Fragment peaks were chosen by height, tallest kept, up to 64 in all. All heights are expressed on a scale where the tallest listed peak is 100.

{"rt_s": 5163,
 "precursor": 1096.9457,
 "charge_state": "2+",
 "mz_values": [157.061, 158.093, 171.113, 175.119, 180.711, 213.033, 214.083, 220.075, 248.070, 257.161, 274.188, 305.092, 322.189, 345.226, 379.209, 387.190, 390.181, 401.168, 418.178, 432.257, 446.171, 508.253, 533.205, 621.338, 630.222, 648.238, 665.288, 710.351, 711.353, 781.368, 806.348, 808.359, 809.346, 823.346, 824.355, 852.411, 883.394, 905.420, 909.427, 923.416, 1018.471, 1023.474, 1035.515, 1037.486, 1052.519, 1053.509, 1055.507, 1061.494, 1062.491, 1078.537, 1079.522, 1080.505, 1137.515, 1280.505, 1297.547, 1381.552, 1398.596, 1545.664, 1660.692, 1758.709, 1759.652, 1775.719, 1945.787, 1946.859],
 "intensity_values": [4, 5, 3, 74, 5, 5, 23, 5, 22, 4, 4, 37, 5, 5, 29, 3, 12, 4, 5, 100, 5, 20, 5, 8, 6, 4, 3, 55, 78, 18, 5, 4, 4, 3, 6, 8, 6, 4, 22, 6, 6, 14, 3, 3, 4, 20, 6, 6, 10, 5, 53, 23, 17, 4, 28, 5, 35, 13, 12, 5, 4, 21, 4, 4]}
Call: SC[Carbamidomethyl]GIDDFTC[Carbamidomethyl]NNGAC[Carbamidomethyl]IEGFR, secure
Modifications: carbamidomethylation on C2, carbamidomethylation on C9 and carbamidomethylation on C14
Error: +2.2 ppm
Neutral mass: 2191.877 Da
Fragment annotation:
* 158.09 = y1-NH3
* 171.11 = int GI
* 175.12 = y1
* 220.08 = a2
* 248.07 = b2
* 305.09 = b3
* 322.19 = y2
* 379.21 = y3
* 390.18 = a4
* 401.17 = int GIDD
* 418.18 = b4
* 446.17 = int C[Carbamidomethyl]GID
* 508.25 = y4
* 533.21 = b5
* 621.34 = y5
* 630.22 = b6-H2O
* 648.24 = b6
* 781.37 = y6
* 852.41 = y7
* 909.43 = y8
* 1023.47 = y9
* 1137.52 = y10
* 1297.55 = y11
* 1398.60 = y12
* 1545.66 = y13
* 1660.69 = y14
* 1775.72 = y15

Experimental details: The sample is from Bombyx mori. Recorded for this sample: material: whole animal; time: pupa, day 3 post-pupation; stage: pupa. Protease used: trypsin. Fragmentation: HCD; instrument: Orbitrap Exploris 480.